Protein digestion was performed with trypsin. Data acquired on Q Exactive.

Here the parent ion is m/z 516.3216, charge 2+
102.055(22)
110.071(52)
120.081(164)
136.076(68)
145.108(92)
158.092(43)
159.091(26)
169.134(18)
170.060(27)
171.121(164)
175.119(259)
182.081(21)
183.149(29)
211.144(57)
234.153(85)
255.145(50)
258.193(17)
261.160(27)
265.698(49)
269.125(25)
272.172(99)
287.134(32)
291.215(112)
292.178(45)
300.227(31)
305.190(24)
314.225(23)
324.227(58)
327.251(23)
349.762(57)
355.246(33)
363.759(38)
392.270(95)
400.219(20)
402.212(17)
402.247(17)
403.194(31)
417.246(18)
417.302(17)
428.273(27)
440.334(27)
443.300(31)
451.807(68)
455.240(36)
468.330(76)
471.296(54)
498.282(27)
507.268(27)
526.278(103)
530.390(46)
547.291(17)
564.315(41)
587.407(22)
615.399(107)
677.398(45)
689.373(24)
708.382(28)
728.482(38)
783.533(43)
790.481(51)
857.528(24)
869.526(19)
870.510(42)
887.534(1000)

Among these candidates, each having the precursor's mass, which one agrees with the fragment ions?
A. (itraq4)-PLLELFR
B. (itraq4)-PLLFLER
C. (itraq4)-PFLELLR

It is B, (itraq4)-PLLFLER.

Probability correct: 99%
Marked peaks:
175.119	y1
417.246	y3
564.315	y4
677.398	y5
790.481	y6
355.246	b2
468.330	b3
615.399	b4
728.482	b5
857.528	b6
158.092	y1-NH3
287.134	y2-NH3
400.219	y3-NH3
547.291	y4-NH3
327.251	a2
440.334	a3
587.407	a4
102.055	immonium E
120.081	immonium F
145.108	intact tag